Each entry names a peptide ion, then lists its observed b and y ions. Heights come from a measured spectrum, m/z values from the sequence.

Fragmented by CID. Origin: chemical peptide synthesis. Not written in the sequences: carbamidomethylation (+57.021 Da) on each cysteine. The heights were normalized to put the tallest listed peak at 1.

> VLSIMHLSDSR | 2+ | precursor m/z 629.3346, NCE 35
213.160  0.045 [b2]
262.151  0.761 [y2]
300.192  0.068 [b3]
341.191  0.023 [b6^2+]
357.680  0.068 [y6^2+]
377.178  0.045 [y3]
397.733  0.023 [b7^2+]
413.276  0.068 [b4]
423.200  0.205 [y7^2+]
441.249  0.057 [b8^2+]
464.210  0.205 [y4]
479.742  0.080 [y8^2+]
523.258  0.670 [y9^2+]
542.279  0.034 [b10^2+]
544.316  0.057 [b5]
577.294  0.273 [y5]
579.800  0.170 [y10^2+]
681.375  0.148 [b6]
714.353  0.500 [y6]
794.459  0.170 [b7]
845.393  0.489 [y7]
881.491  0.057 [b8]
958.477  0.091 [y8]
996.518  1.000 [b9]
1045.510  0.250 [y9]
1083.550  0.045 [b10]

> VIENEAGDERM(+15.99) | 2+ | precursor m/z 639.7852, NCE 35
213.160  0.130 [b2]
322.154  0.110 [y2]
342.202  0.080 [b3]
451.197  0.330 [y3]
456.245  0.060 [b4]
469.188  0.010 [y8^2+]
533.709  0.400 [y9^2+]
557.262  0.140 [b10^2+]
566.224  0.180 [y4]
585.288  0.360 [b5]
590.251  0.110 [y10^2+]
623.245  0.780 [y5]
656.325  0.160 [b6]
694.282  1.000 [y6]
713.346  0.020 [b7]
823.325  0.190 [y7]
828.373  0.150 [b8]
937.368  0.450 [y8]
957.416  0.050 [b9]
1066.411  0.600 [y9]
1113.517  0.200 [b10]

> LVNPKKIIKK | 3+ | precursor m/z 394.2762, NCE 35
147.113  0.040 [y1]
213.160  0.210 [b2]
251.192  0.060 [y4^2+]
275.208  0.020 [y2]
276.679  0.010 [b5^2+]
315.239  0.030 [y5^2+]
327.203  0.040 [b3]
340.726  0.030 [b6^2+]
379.287  0.060 [y6^2+]
388.292  0.910 [y3]
427.813  0.140 [y7^2+]
484.834  1.000 [y8^2+]
501.376  0.040 [y4]
517.858  0.150 [b9^2+]
534.369  0.340 [y9^2+]
552.350  0.010 [b5]
629.471  0.020 [y5]
680.445  0.040 [b6]

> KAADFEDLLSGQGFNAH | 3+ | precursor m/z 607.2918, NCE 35
227.114  0.045 [y2]
273.127  0.023 [y5^2+]
337.156  0.068 [y6^2+]
341.157  0.386 [y3]
365.667  0.091 [y7^2+]
386.203  0.023 [b4]
409.183  0.318 [y8^2+]
445.716  0.114 [b8^2+]
465.725  0.227 [y9^2+]
488.225  0.341 [y4]
502.258  0.523 [b9^2+]
522.267  0.068 [y10^2+]
533.272  0.091 [b5]
545.247  1.000 [y5]
574.285  0.091 [b11^2+]
579.781  0.159 [y11^2+]
638.314  0.636 [b12^2+]
644.302  0.023 [y12^2+]
662.314  0.068 [b6]
666.825  0.386 [b13^2+]
673.305  0.205 [y6]
717.836  0.045 [y13^2+]
730.327  0.477 [y7]
740.359  0.500 [b14^2+]
775.350  0.045 [y14^2+]
777.341  0.136 [b7]
797.381  0.159 [b15^2+]
817.359  0.591 [y8]
832.899  0.091 [b16^2+]
846.387  0.045 [y16^2+]
890.425  0.386 [b8]
930.443  0.068 [y9]
1003.509  0.295 [b9]
1090.542  0.091 [b10]

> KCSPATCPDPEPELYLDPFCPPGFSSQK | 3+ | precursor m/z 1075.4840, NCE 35
362.203  0.020 [y3]
375.693  0.020 [y7^2+]
424.219  0.020 [y8^2+]
449.235  0.050 [y4]
504.234  0.020 [y9^2+]
544.255  0.010 [b5]
577.769  0.020 [y10^2+]
622.258  0.010 [b11^2+]
626.295  0.330 [y11^2+]
645.302  0.070 [b6]
653.325  0.020 [y6]
683.808  0.040 [y12^2+]
735.305  0.020 [b13^2+]
740.350  0.040 [y13^2+]
750.378  0.060 [y7]
791.847  0.060 [b14^2+]
805.333  0.110 [b7]
821.882  0.020 [y14^2+]
847.431  0.930 [y8]
873.379  0.140 [b15^2+]
878.424  0.040 [y15^2+]
902.386  0.030 [b8]
929.921  0.320 [b16^2+]
987.435  1.000 [b17^2+]
991.472  0.260 [y17^2+]
1007.461  0.180 [y9]
1017.413  0.220 [b9]
1035.961  0.090 [b18^2+]
1055.993  0.040 [y18^2+]
1104.520  0.330 [y19^2+]
1109.495  0.170 [b19^2+]
1154.530  0.050 [y10]
1189.510  0.650 [b20^2+]
1210.559  0.160 [y21^2+]
1243.508  0.180 [b11]
1251.583  0.670 [y11]
1290.575  0.110 [y22^2+]
1315.074  0.040 [b23^2+]
1340.561  0.010 [b12]
1341.099  0.040 [y23^2+]
1366.610  0.310 [y12]
1388.608  0.130 [b24^2+]
1425.143  0.040 [y25^2+]
1432.124  0.020 [b25^2+]
1468.660  0.060 [y26^2+]
1479.694  0.100 [y13]
1582.688  0.030 [b14]
1642.757  0.050 [y14]
1745.751  0.010 [b15]
1755.841  0.010 [y15]
1858.835  0.020 [b16]
1973.862  0.090 [b17]

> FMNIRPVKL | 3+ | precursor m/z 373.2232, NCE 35
132.102  0.030 [y1]
260.197  0.020 [y2]
279.116  0.070 [b2]
306.713  0.020 [y5^2+]
331.676  0.110 [b5^2+]
359.265  0.020 [y3]
363.255  0.100 [y6^2+]
393.159  0.010 [b3]
420.277  1.000 [y7^2+]
429.736  0.010 [b7^2+]
456.318  0.060 [y4]
485.797  0.460 [y8^2+]
493.784  0.030 [b8^2+]
612.419  0.010 [y5]

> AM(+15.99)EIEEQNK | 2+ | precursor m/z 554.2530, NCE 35
219.080  0.227 [b2]
261.156  0.091 [y2]
348.122  0.273 [b3]
389.214  0.114 [y3]
461.206  0.318 [b4]
518.257  0.455 [y4]
590.249  0.136 [b5]
647.299  0.705 [y5]
719.292  0.114 [b6]
760.384  0.455 [y6]
847.350  0.136 [b7]
889.426  1.000 [y7]
961.393  0.136 [b8]

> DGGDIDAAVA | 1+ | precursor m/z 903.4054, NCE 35
458.188  0.020 [b5]
573.215  0.020 [b6]
644.252  0.060 [b7]
715.289  0.320 [b8]
814.358  1.000 [b9]

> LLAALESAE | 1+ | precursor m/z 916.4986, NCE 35
298.213  0.023 [b3]
369.250  0.080 [b4]
435.172  0.023 [y4]
482.334  0.125 [b5]
548.256  0.159 [y5]
611.376  0.420 [b6]
619.293  0.125 [y6]
690.330  0.170 [y7]
698.408  0.386 [b7]
769.445  1.000 [b8]
803.415  0.511 [y8]

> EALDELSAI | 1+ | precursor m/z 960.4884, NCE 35
429.198  0.040 [b4]
532.298  0.020 [y5]
558.241  0.080 [b5]
647.325  0.010 [y6]
671.325  0.280 [b6]
758.357  0.230 [b7]
760.409  0.040 [y7]
829.394  1.000 [b8]